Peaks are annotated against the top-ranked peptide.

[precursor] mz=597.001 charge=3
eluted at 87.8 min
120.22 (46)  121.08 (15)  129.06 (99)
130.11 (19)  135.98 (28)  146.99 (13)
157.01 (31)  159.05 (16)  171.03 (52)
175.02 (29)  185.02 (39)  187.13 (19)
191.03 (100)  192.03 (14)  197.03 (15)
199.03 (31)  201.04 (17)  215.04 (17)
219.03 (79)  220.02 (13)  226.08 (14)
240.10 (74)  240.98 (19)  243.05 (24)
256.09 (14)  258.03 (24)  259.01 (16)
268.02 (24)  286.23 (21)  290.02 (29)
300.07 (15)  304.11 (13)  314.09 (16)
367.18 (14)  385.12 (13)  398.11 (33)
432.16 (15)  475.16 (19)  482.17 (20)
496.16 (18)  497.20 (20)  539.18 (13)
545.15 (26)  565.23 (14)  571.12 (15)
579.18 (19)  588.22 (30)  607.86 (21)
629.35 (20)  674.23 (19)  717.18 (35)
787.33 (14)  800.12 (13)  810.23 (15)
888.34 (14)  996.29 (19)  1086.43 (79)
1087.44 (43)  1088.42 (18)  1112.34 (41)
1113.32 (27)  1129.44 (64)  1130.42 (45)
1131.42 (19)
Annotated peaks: nothing assigned
Suggested sequence: none found
Measured neutral mass: 1787.981 Da

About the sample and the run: The sample material stems from Homo sapiens. Sample conditions: run type: fraction series; material: subcutaneous adipose tissue; fraction: gel slice 1. Digest: trypsin. Source instrument: Orbitrap Fusion Lumos. The fragment scans are low resolution (about ±0.5 m/z).